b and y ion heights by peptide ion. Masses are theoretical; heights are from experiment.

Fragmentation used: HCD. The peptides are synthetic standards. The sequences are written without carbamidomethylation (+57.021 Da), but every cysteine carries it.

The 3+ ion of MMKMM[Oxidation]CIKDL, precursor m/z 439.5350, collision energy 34
132.1019 (59) <y1>; 247.1288 (52) <y2>; 263.0883 (6) <b2>; 375.2238 (100) <y3>; 391.1832 (21) <b3>; 463.7108 (4) <y7++>;
488.3079 (24) <y4>; 527.7583 (55) <y8++>; 593.2786 (26) <y9++>; 648.3385 (33) <y5>; 926.4144 (40) <y7>; 1054.5094 (10) <y8>

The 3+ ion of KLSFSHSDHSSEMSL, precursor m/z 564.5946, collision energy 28
110.0706 (4) <imm H>; 132.1019 (45) <y1>; 219.1339 (66) <y2>; 242.1863 (3) <b2>; 329.2183 (1) <b3>; 350.1744 (3) <y3>;
476.2867 (1) <b4>; 520.2514 (6) <b9++>; 563.3188 (2) <b5>; 563.7675 (10) <b10++>; 607.2834 (10) <b11++>; 671.8047 (100) <b12++>;
725.7988 (2) <y13++>; 737.3250 (42) <b13++>; 780.8410 (29) <b14++>; 782.3408 (6) <y14++>; 787.4097 (1) <b7>; 902.4366 (4) <b8>;
1039.4956 (2) <b9>; 1126.5276 (1) <b10>; 1342.6022 (1) <b12>

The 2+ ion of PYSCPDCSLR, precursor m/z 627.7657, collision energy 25
175.1190 (3) <y1>; 261.1234 (36) <b2>; 288.2030 (1) <y2>; 348.1554 (16) <b3>; 374.1763 (2) <y6++>; 375.2350 (2) <y3>;
454.1917 (4) <y7++>; 497.7077 (3) <y8++>; 508.1860 (16) <b4>; 535.2657 (10) <y4>; 579.2393 (10) <y9++>; 605.2388 (1) <b5>;
650.2927 (3) <y5>; 720.2657 (5) <b6>; 747.3454 (59) <y6>; 880.2964 (1) <b7>; 907.3760 (23) <y7>; 967.3284 (1) <b8>;
994.4081 (100) <y8>; 1080.4125 (1) <b9>; 1157.4714 (20) <y9>

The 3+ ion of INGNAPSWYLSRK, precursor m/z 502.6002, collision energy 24
147.1128 (12) <y1>; 228.1343 (11) <b2>; 333.7003 (4) <y5++>; 390.2459 (6) <y3>; 426.7400 (3) <y6++>; 518.7823 (33) <y8++>;
554.3009 (18) <y9++>; 611.3224 (6) <y10++>; 639.8331 (97) <y11++>; 666.3933 (8) <y5>; 680.3439 (8) <b12++>; 696.8546 (100) <y12++>;
852.4727 (3) <y6>; 1036.5575 (12) <y8>

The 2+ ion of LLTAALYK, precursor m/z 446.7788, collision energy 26
147.1128 (8) <y1>; 227.1754 (32) <b2>; 310.1761 (10) <y2>; 328.2231 (3) <b3>; 333.6947 (2) <y6++>; 390.2367 (1) <y7++>;
423.2602 (4) <y3>; 470.2973 (1) <b5>; 494.2973 (7) <y4>; 565.3344 (10) <y5>; 666.3821 (100) <y6>; 779.4662 (16) <y7>

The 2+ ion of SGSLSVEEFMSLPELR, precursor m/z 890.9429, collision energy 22
175.1190 (5) <y1>; 232.0928 (4) <b3>; 288.2030 (4) <y2>; 345.1768 (5) <b4>; 417.2456 (2) <y3>; 432.2089 (5) <b5>;
514.2984 (100) <y4>; 531.2773 (7) <b6>; 627.3824 (20) <y5>; 660.3199 (6) <b7>; 714.4145 (35) <y6>; 775.4001 (2) <y13++>;
789.3625 (8) <b8>; 818.9162 (1) <y14++>; 845.4550 (22) <y7>; 936.4309 (9) <b9>; 992.5234 (27) <y8>; 1067.4714 (13) <b10>;
1121.5659 (21) <y9>; 1154.5034 (9) <b11>; 1250.6085 (46) <y10>; 1267.5875 (12) <b12>; 1349.6770 (13) <y11>; 1364.6403 (1) <b13>;
1436.7090 (16) <y12>; 1606.7668 (1) <b15>

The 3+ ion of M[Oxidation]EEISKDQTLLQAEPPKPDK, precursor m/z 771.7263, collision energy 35
147.1128 (17) <y1>; 277.0853 (21) <b2>; 341.2001 (17) <y6++>; 359.1925 (32) <y3>; 406.1279 (17) <b3>; 489.2159 (6) <b8++>;
519.2119 (12) <b4>; 539.7397 (9) <b9++>; 584.3402 (16) <y5>; 652.8237 (7) <b11++>; 681.3930 (100) <y6>; 810.4356 (12) <y7>;
881.4727 (18) <y8>; 1009.5313 (17) <y9>; 1078.4722 (11) <b9>; 1122.6154 (15) <y10>

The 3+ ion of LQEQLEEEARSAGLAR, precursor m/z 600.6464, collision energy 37
175.1190 (18) <y1>; 242.1499 (21) <b2>; 246.1561 (2) <y2>; 359.2401 (1) <y3>; 365.7196 (2) <y7++>; 371.1925 (5) <b3>;
401.2381 (19) <y8++>; 416.2616 (4) <y4>; 465.7594 (12) <y9++>; 487.2987 (4) <y5>; 530.2807 (23) <y10++>; 574.3307 (11) <y6>;
594.8020 (30) <y11++>; 651.3441 (37) <y12++>; 715.3734 (33) <y13++>; 779.8947 (100) <y14++>; 801.4689 (1) <y8>; 843.9239 (11) <y15++>;
1188.5967 (1) <y11>; 1313.6332 (1) <b11>; 1384.6703 (3) <b12>

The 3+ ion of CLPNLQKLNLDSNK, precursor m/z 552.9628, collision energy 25
147.1128 (2) <y1>; 261.1557 (1) <y2>; 274.1220 (16) <b2>; 348.1878 (3) <y3>; 371.1747 (1) <b3>; 402.2165 (1) <y7++>;
427.7313 (1) <b7++>; 463.2147 (1) <y4>; 466.2640 (1) <y8++>; 485.2177 (1) <b4>; 530.2933 (1) <y9++>; 541.2948 (1) <b9++>;
576.2988 (1) <y5>; 586.8353 (2) <y10++>; 643.8568 (3) <y11++>; 655.3503 (1) <b11++>; 690.3417 (3) <y6>; 692.3832 (100) <y12++>;
698.8663 (1) <b12++>; 726.3604 (1) <b6>; 748.9252 (2) <y13++>; 803.4258 (2) <y7>; 931.5208 (1) <y8>; 1059.5793 (1) <y9>;
1172.6633 (1) <y10>

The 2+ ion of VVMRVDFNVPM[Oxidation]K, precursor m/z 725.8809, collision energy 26
147.1128 (6) <y1>; 294.1482 (2) <y2>; 391.2010 (89) <y3>; 481.2498 (2) <b8++>; 490.2694 (2) <y4>; 530.7841 (2) <b9++>;
626.8125 (2) <y10++>; 700.3810 (14) <b6>; 751.3807 (8) <y6>; 847.4495 (3) <b7>; 961.4924 (14) <b8>; 1060.5608 (100) <b9>;
1304.6489 (3) <b11>

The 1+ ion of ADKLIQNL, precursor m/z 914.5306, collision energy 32
132.1019 (3) <y1>; 187.0713 (2) <b2>; 246.1448 (6) <y2>; 315.1663 (25) <b3>; 374.2034 (7) <y3>; 428.2504 (100) <b4>;
487.2875 (2) <y4>; 541.3344 (38) <b5>; 669.3930 (10) <b6>; 728.4665 (4) <y6>; 783.4359 (4) <b7>

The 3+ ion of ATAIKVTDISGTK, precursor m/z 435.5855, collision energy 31
147.1128 (13) <y1>; 173.0921 (41) <b2>; 196.6106 (1) <y4++>; 248.1605 (11) <y2>; 305.1819 (18) <y3>; 357.2133 (5) <b4>;
392.2140 (55) <y4>; 474.7717 (54) <y9++>; 505.2980 (31) <y5>; 531.3137 (14) <y10++>; 566.8323 (13) <y11++>; 617.3561 (15) <y12++>;
620.3250 (22) <y6>; 721.3727 (84) <y7>; 800.4512 (6) <b8>; 820.4411 (100) <y8>; 948.5360 (49) <y9>; 1061.6201 (2) <y10>

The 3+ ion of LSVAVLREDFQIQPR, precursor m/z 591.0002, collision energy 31
175.1190 (8) <y1>; 201.1234 (22) <b2>; 272.1717 (7) <y2>; 400.2303 (4) <y3>; 513.3143 (7) <y4>; 594.8096 (3) <y9++>;
641.3729 (3) <y5>; 651.3517 (23) <y10++>; 700.8859 (41) <y11++>; 736.4044 (100) <y12++>; 785.9387 (72) <y13++>; 788.4413 (10) <y6>;
829.4547 (82) <y14++>; 1032.5109 (3) <y8>

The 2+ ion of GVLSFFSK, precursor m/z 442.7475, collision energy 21
147.1128 (1) <y1>; 157.0972 (37) <b2>; 234.1448 (4) <y2>; 264.6445 (1) <y4++>; 270.1812 (9) <b3>; 357.2133 (2) <b4>;
364.7025 (27) <y6++>; 381.2133 (4) <y3>; 414.2367 (1) <y7++>; 504.2816 (1) <b5>; 528.2817 (13) <y4>; 615.3137 (53) <y5>;
651.3501 (1) <b6>; 728.3978 (100) <y6>; 738.3821 (1) <b7>